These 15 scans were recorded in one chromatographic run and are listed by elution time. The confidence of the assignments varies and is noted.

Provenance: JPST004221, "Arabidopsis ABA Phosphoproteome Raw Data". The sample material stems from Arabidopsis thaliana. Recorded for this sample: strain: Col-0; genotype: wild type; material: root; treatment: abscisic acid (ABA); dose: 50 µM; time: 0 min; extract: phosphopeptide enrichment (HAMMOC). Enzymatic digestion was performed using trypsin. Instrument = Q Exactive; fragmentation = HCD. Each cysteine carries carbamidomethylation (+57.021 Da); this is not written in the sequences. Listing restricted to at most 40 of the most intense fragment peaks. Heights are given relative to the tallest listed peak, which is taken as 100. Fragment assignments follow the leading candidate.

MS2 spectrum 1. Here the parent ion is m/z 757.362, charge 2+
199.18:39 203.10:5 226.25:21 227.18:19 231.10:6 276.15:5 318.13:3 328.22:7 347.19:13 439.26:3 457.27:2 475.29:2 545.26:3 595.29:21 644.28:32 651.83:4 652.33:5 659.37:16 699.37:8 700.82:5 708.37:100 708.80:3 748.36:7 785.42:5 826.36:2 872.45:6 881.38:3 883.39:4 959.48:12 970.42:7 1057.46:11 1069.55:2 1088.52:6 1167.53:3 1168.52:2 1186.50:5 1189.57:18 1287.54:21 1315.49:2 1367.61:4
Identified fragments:
ion	m/z
y2 +EK	276.15
y3 +A	347.19
y4 +K	475.29
y6 +PS	659.37
y7 +S(+79.97)	826.36
y8 +G	883.39
y9 +S	970.42
y10 +S	1057.46
y11 +E	1186.50
y12 +T	1287.54
y12(2+)	644.28
y13(2+) +I	700.82
b2 +LI	227.18
b3 +T	328.22
b4 +E	457.27
b11	1167.53
b13 +AE	1367.61
y8-H3PO4	785.42
y9-H3PO4	872.45
y10-H3PO4	959.48
y11-H3PO4	1088.52
y12-H3PO4	1189.57
y12-H3PO4(2+)	595.29
y13-H3PO4(2+)	651.83
b4-H2O	439.26
b11-H3PO4	1069.55
a2	199.18
prec-H3PO4(2+)	708.37
prec-H2O(2+)	748.36
internal-TE-CO	203.10
internal-TE	231.10
internal-TES	318.13
y13-H3PO4(2+) 13C	652.33
Possible identities:
  LITESSGS(+79.97)PSKAEK [99%]
Modifications: phosphorylation on S8 | Intensity explained: 90% | Precursor neutral mass: 1512.709 Da

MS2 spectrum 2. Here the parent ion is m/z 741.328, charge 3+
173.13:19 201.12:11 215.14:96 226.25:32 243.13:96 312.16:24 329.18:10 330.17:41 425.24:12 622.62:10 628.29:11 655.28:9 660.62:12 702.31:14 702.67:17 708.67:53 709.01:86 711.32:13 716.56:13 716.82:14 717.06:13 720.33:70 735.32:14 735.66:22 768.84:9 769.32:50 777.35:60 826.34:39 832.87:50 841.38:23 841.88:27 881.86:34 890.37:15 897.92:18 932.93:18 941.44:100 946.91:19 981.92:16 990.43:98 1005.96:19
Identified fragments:
ion	m/z
y13(2+)	769.32
y14(2+) +N	826.34
y15(2+) +Q	890.37
y16(2+) +L	946.91
y17(2+) +S	990.43
y17(3+)	660.62
b2 +LE	243.13
b3 +S	330.17
y13-H3PO4(2+)	720.33
y14-H3PO4(2+)	777.35
y15-H3PO4(2+)	841.38
y15-NH3(2+)	881.86
y16-H3PO4(2+)	897.92
y17-H3PO4(2+)	941.44
y17-NH3(2+)	981.92
y18-H3PO4(2+)	1005.96
b3-H2O	312.16
b4-H2O	425.24
a2	215.14
prec-H3PO4(3+)	708.67
prec-H2O(3+)	735.32
internal-SL-CO	173.13
internal-SL	201.12
internal-SLQ	329.18
prec-H3PO4(3+) 13C	709.01
y15-H3PO4(2+) 13C	841.88
Possible identities:
  LESLQNPSSNHDDRVSS(+79.97)EK [35%]
  LESLQNPSSNHDDRVS(+79.97)SEK [30%]
  LESLQNPSS(+79.97)NHDDRVSSEK [20%]
The fragments leave the site open.
Precursor neutral mass: 2220.962 Da

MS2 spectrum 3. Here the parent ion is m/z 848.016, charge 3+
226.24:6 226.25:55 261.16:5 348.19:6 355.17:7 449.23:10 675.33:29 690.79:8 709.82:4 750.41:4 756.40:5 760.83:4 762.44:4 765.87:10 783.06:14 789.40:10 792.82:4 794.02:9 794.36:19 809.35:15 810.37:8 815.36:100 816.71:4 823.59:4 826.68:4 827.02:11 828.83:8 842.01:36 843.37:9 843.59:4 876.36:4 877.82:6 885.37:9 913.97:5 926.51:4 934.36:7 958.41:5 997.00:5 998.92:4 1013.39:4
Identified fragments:
ion	m/z
y2 +NK	261.16
y3 +S	348.19
y4 +T	449.23
y6 +PE	675.33
y13(2+)	792.82
b7	843.37
b8 +D	958.41
b14(2+)	877.82
b15(2+) +I	934.36
b12-H3PO4(2+)	690.79
b14-H3PO4(2+)	828.83
b15-H3PO4(2+)	885.37
prec-H3PO4(3+)	815.36
prec-CH4SO(3+)	826.68
prec-H2O(3+)	842.01
prec-CH4SO(3+) 13C	827.02
Possible identities:
  EDREALEDSS(+79.97)HEM(+15.99)EIPETSNK [45%]
  EDREALEDS(+79.97)SHEM(+15.99)EIPETSNK [45%]
The fragments leave the site open.
Precursor neutral mass: 2541.026 Da

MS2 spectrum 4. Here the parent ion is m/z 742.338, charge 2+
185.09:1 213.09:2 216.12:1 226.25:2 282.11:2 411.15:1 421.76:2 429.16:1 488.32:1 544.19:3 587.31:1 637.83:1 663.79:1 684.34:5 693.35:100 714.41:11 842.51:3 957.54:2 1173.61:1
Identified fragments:
ion	m/z
y4	488.32
y6 +PE	714.41
y7 +K	842.51
y7(2+)	421.76
y8 +D	957.54
y10 +SE	1173.61
y10(2+)	587.31
y11(2+) +T	637.83
b2-H3PO4	213.09
b4-H3PO4	429.16
b5-H3PO4	544.19
prec-H3PO4(2+)	693.35
Possible identities:
  (+42.01)-S(+79.97)TSEDKPEIISR [95%]
Modifications: acetylation on the N-terminus and phosphorylation on S1 | Intensity explained: 91% | Precursor neutral mass: 1482.661 Da

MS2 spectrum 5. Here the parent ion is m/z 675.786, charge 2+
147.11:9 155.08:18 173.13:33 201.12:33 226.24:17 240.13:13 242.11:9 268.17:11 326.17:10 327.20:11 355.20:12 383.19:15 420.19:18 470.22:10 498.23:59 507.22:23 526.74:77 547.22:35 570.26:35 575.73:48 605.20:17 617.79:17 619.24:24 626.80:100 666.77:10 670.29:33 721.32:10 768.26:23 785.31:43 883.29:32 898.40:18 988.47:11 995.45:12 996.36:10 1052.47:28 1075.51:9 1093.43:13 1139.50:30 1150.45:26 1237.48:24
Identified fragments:
ion	m/z
y1 +K	147.11
y5	605.20
y6 +Y	768.26
y7 +D	883.29
y9 +PL	1093.43
y9(2+)	547.22
y10 +G	1150.45
y10(2+)	575.73
y11 +S	1237.48
y11(2+)	619.24
b2 +IS	201.12
b4 +GP	355.20
y4-H3PO4	420.19
y5-H3PO4	507.22
y6-H3PO4	670.29
y7-H3PO4	785.31
y8-H3PO4	898.40
y9-H3PO4	995.45
y9-H3PO4(2+)	498.23
y10-H3PO4	1052.47
y10-H3PO4(2+)	526.74
y11-H3PO4	1139.50
y11-H3PO4(2+)	570.26
b3-H2O	240.13
a2	173.13
a4	327.20
prec-H3PO4(2+)	626.80
prec-H2O(2+)	666.77
internal-GP	155.08
internal-SGP	242.11
internal-GPL	268.17
internal-PLD	326.17
internal-GPLD	383.19
Possible identities:
  ISGPLDYSGS(+79.97)M(+15.99)K [95%]
  ISGPLDYS(+79.97)GSM(+15.99)K [5%]
The fragments leave the site open.
Modifications: phosphorylation on S10 and oxidation on M11 | Intensity explained: 91% | Protein: (thale cress) hypothetical protein (AXX17_At1g73560, A0A178WI32) | Taxon: Arabidopsis thaliana | Precursor neutral mass: 1349.557 Da

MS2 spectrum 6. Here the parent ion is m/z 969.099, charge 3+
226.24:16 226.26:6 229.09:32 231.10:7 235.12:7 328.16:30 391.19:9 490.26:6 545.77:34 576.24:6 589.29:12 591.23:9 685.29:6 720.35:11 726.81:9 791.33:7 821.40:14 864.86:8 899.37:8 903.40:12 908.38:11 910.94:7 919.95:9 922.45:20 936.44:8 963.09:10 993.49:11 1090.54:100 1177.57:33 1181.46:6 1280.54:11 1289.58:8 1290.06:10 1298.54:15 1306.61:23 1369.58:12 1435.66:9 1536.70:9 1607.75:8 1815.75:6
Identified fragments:
ion	m/z
y3 +TDR	391.19
y4 +V	490.26
y6 +TE	720.35
y7 +T	821.40
y8 +T	922.45
y9 +A	993.49
y10 +P	1090.54
y10(2+)	545.77
y11 +S	1177.57
y11(2+)	589.29
y12 +E	1306.61
y13 +E	1435.66
y14 +T	1536.70
y15 +A	1607.75
b2 +NN	229.09
b3 +V	328.16
b11	1298.54
b12 +A	1369.58
b12(2+)	685.29
b15(2+) +TEE	864.86
b16 +S	1815.75
b16(2+)	908.38
b8-H3PO4	903.40
b10-H2O	1181.46
b10-H2O(2+)	591.23
b11-H2O	1280.54
b13-H2O(2+)	726.81
b14-H2O(2+)	791.33
b16-H2O(2+)	899.37
prec-H3PO4(3+)	936.44
prec-H2O(3+)	963.09
internal-TE	231.10
Possible identities:
  NNVPEHET(+79.97)PTVATEESPATTTEVTDR [99%]
Modifications: phosphorylation on T8 | Intensity explained: 88% | Precursor neutral mass: 2904.275 Da

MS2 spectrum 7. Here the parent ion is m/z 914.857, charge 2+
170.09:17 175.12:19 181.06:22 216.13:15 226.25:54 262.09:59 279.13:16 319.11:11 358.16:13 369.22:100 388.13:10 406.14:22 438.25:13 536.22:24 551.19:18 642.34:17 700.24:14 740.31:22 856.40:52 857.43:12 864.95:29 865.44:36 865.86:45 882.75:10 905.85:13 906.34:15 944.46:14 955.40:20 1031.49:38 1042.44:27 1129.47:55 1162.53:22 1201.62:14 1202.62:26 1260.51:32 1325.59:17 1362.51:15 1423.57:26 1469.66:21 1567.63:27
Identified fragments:
ion	m/z
y1 +R	175.12
y3 +PP	369.22
y4 +S(+79.97)	536.22
y6 +GF	740.31
y8 +SQ	955.40
y9 +S	1042.44
y10 +S	1129.47
y11 +M	1260.51
y12 +Y	1423.57
y14 +GS	1567.63
b2 +NM(+15.99)	262.09
b3 +G	319.11
b4 +S	406.14
b6 +YM	700.24
y4-H3PO4	438.25
y6-H3PO4	642.34
y8-H3PO4	857.43
y9-H3PO4	944.46
y10-H3PO4	1031.49
y11-H3PO4	1162.53
y12-H3PO4	1325.59
y14-H3PO4	1469.66
b4-H2O	388.13
b5-H2O	551.19
b13-H3PO4	1362.51
prec-H3PO4(2+)	865.86
prec-H2O(2+)	905.85
prec-NH3(2+)	906.34
Possible identities:
  NM(+15.99)GSYMSSSQGFS(+79.97)PPR [99%]
Modifications: oxidation on M2 and phosphorylation on S13 | Intensity explained: 70% | Precursor neutral mass: 1827.699 Da

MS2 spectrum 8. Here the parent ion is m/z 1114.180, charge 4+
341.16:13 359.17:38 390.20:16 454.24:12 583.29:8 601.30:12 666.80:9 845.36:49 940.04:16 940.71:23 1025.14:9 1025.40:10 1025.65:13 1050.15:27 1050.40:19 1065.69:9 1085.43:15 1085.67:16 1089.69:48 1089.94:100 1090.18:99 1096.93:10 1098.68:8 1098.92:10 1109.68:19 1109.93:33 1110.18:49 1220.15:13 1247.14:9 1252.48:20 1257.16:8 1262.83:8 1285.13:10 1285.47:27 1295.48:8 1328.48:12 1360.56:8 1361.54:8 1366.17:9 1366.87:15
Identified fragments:
ion	m/z
y4	390.20
y8	845.36
y12(2+)	666.80
y24(3+)	940.04
y33(3+)	1285.13
b3 +AWT	359.17
b5 +LE	601.30
y24-H3PO4(2+)	1360.56
b3-H2O	341.16
b4-H2O	454.24
b5-H2O	583.29
prec-H3PO4(4+)	1089.69
prec-H2O(4+)	1109.68
prec-NH3(4+)	1109.93
prec-H3PO4(4+) 13C	1089.94
prec-H3PO4(4+) 13C2	1090.18
prec-NH3(4+) 13C	1110.18
y33(3+) 13C	1285.47
Possible identities:
  AWTLEGES(+79.97)DDEEGHPEEKS(+79.97)ETEM(+15.99)DVDEETKPENDGDAK [30%]
  AWTLEGES(+79.97)DDEEGHPEEKSET(+79.97)EM(+15.99)DVDEETKPENDGDAK [15%]
  AWTLEGES(+79.97)DDEEGHPEEKSETEM(+15.99)DVDEET(+79.97)KPENDGDAK [5%]
  AWTLEGESDDEEGHPEEKS(+79.97)ET(+79.97)EM(+15.99)DVDEETKPENDGDAK [5%]
The fragments leave the site open.
Precursor neutral mass: 4452.691 Da

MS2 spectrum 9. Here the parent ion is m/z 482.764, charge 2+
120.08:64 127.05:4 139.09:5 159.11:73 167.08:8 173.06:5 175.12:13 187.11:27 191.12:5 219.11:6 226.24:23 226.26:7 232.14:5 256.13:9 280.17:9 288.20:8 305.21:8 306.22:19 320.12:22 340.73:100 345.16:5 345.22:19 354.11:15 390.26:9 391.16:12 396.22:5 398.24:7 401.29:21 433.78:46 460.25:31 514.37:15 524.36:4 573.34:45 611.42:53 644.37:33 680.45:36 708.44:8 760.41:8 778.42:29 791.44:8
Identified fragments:
ion	m/z
y1 +R	175.12
y2 +I	288.20
y3 +I	401.29
y4 +I	514.37
y5 +P	611.42
y5(2+)	306.22
y6 +S(+79.97)	778.42
b2 +SV	187.11
b3 +S(+79.97)	354.11
y6-H3PO4	680.45
y6-H2O	760.41
y6-H3PO4(2+)	340.73
y7-H3PO4(2+)	390.26
b3-H3PO4	256.13
a2	159.11
prec-H3PO4(2+)	433.78
Possible identities:
  SVS(+79.97)PIIIR [99%]
Modifications: phosphorylation on S3 | Intensity explained: 58% | Precursor neutral mass: 963.513 Da

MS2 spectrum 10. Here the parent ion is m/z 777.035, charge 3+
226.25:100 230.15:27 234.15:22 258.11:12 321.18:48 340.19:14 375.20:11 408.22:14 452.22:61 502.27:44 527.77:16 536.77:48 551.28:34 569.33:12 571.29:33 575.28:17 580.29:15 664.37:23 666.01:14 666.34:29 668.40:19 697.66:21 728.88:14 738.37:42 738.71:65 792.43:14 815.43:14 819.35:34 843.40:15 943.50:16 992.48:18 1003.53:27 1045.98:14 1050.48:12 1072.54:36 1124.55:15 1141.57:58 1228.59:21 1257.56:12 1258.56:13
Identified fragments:
ion	m/z
y2 +SK	234.15
y3 +S	321.18
y4 +M	452.22
y5 +V	551.28
y6 +L	664.37
y7 +Q	792.43
y9 +PN	1003.53
y9(2+)	502.27
y11 +SS(+79.97)	1257.56
y18(2+)	1050.48
b2 +KT	230.15
b5 +PLE	569.33
b6 +V	668.40
b7 +M(+15.99)	815.43
b7(2+)	408.22
b8 +Q	943.50
b9 +E	1072.54
b9(2+)	536.77
b10(2+) +S	580.29
b9-H2O(2+)	527.77
b10-H2O	1141.57
b10-H2O(2+)	571.29
b11-H3PO4	1228.59
internal-QE	258.11
internal-PLE	340.19
y11 13C	1258.56
Possible identities:
  KTPLEVM(+15.99)QESS(+79.97)PNQLVMSSK [75%]
  KTPLEVM(+15.99)QES(+79.97)SPNQLVMSSK [25%]
The fragments leave the site open.
Precursor neutral mass: 2328.083 Da

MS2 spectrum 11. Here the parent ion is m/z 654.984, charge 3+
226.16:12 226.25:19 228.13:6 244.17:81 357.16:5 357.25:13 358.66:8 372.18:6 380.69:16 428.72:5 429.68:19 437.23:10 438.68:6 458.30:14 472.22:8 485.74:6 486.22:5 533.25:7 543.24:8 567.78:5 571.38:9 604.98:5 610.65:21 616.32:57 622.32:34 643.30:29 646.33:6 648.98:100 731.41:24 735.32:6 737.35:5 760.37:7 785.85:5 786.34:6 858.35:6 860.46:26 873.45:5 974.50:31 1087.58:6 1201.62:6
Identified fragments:
ion	m/z
y2 +PK	244.17
y3 +L	357.25
y4 +T	458.30
y5 +L	571.38
y6 +C	731.41
y7 +E	860.46
y8 +N	974.50
y9 +L	1087.58
y10 +N	1201.62
b7(2+)	438.68
y2-H2O	226.16
b7-H2O	858.35
b7-H2O(2+)	429.68
b8-H2O(2+)	486.22
b9-H2O(2+)	543.24
b10-H3PO4(2+)	567.78
prec-H3PO4(3+)	622.32
prec-H2O(3+)	648.98
internal-LN	228.13
Possible identities:
  ESKS(+79.97)HLNLNECLTLPK [55%]
  ES(+79.97)KSHLNLNECLTLPK [45%]
The fragments leave the site open.
Protein: T6D22.13 (At1g08050, Q9LN03) | Taxon: Arabidopsis thaliana | Precursor neutral mass: 1961.930 Da

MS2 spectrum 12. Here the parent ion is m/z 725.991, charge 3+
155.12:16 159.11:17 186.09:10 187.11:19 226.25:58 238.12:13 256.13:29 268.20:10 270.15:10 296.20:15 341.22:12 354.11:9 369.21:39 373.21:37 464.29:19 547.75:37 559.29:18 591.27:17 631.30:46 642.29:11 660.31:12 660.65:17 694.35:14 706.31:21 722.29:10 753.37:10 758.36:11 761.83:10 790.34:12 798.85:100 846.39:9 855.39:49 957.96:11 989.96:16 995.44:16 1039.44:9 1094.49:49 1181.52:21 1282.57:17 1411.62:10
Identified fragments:
ion	m/z
y3 +PEK	373.21
y4 +W	559.29
y6 +GH	753.37
y9 +PED	1094.49
y9(2+)	547.75
y10 +S	1181.52
y10(2+)	591.27
y11 +T	1282.57
y12 +E	1411.62
y12(2+)	706.31
y14(2+) +GQ	798.85
y15(2+) +L	855.39
b2 +VS	187.11
b3 +S(+79.97)	354.11
b9	995.44
y13-NH3(2+)	761.83
y14-NH3(2+)	790.34
y15-H2O(2+)	846.39
y18-H3PO4(2+)	989.96
b3-H3PO4	256.13
b4-H3PO4	369.21
a2	159.11
internal-GQ	186.09
internal-PEDGHW	722.29
Possible identities:
  VSS(+79.97)ILGQETSPEDGHWPEK [85%]
  VS(+79.97)SILGQETSPEDGHWPEK [15%]
The fragments leave the site open.
Modifications: phosphorylation on S3 | Intensity explained: 67% | Precursor neutral mass: 2174.951 Da

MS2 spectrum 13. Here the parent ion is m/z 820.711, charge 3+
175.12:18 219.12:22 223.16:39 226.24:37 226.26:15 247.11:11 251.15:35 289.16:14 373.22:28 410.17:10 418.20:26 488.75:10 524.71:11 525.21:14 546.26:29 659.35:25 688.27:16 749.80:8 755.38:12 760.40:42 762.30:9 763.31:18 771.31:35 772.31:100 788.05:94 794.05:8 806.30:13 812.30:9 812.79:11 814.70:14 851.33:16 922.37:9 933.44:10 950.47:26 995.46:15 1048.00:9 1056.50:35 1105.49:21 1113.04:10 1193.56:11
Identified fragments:
ion	m/z
y1 +R	175.12
y3 +PT	373.22
y18(2+)	1105.49
b2 +HI	251.15
y18-H3PO4(2+)	1056.50
y19-H3PO4(2+)	1113.04
b17-H3PO4(2+)	995.46
a2	223.16
prec-H3PO4(3+)	788.05
prec-H2O(3+)	814.70
Possible identities:
  HIEDTWMQELNANRPAT(+79.97)PTR [45%]
  HIEDT(+79.97)WMQELNANRPATPTR [15%]
The fragments leave the site open.
Precursor neutral mass: 2459.111 Da

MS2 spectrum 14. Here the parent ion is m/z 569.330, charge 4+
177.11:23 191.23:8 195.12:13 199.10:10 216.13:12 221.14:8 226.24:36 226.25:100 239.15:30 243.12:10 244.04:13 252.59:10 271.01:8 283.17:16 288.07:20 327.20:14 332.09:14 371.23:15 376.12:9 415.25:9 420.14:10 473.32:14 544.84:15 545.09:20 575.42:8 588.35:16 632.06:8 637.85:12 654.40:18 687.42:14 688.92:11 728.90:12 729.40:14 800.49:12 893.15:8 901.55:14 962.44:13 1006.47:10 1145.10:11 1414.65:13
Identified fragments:
ion	m/z
y4	473.32
y5 +D	588.35
y6 +V	687.42
y8 +TI	901.55
b2 +SK	216.13
b11(2+)	637.85
b13-H3PO4(2+)	688.92
b13-H2O(2+)	728.90
b13-NH3(2+)	729.40
prec-H3PO4(4+)	544.84
prec-H3PO4(4+) 13C	545.09
Possible identities:
  SKS(+79.97)IIKPQVNVVTIVDGLKR [80%]
  S(+79.97)KSIIKPQVNVVTIVDGLKR [5%]
The fragments leave the site open.
Precursor neutral mass: 2273.291 Da

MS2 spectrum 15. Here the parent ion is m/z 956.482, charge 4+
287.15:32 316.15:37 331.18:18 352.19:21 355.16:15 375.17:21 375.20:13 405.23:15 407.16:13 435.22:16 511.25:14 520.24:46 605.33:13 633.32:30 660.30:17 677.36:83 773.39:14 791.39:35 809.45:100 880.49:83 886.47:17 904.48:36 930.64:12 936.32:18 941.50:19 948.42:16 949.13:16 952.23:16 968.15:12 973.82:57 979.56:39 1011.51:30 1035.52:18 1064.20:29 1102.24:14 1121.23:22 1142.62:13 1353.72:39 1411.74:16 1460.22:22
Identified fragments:
ion	m/z
y7	809.45
y7(2+)	405.23
y8 +A	880.49
y9 +V	979.56
y10 +Y	1142.62
y12 +PN	1353.72
y12(2+)	677.36
y26(2+)	1460.22
y26(3+)	973.82
y27(3+) +L	1011.51
y29(3+) +SA	1064.20
b3 +ISD	316.15
b5 +FG	520.24
b6 +L	633.32
b8 +SA	791.39
b9 +L	904.48
b8-H2O	773.39
b9-H2O	886.47
a6	605.33
prec-NH3(4+)	952.23
internal-PEQ	355.16
internal-PNY	375.17
internal-SDFG	407.16
internal-PEQGV	511.25
Possible identities:
  ISDFGLSALPEQGVTILKTTCGT(+79.97)PNYVAPEVLSHK [40%]
  ISDFGLSALPEQGVT(+79.97)ILKTTCGTPNYVAPEVLSHK [20%]
  ISDFGLSALPEQGVTILKTT(+79.97)CGTPNYVAPEVLSHK [15%]
  ISDFGLSALPEQGVTILKT(+79.97)TCGTPNYVAPEVLSHK [15%]
The fragments leave the site open.
Protein: CBL-interacting serine/threonine-protein kinase 8 (CIPK8, Q9STV4) | Taxon: Arabidopsis thaliana | Precursor neutral mass: 3821.899 Da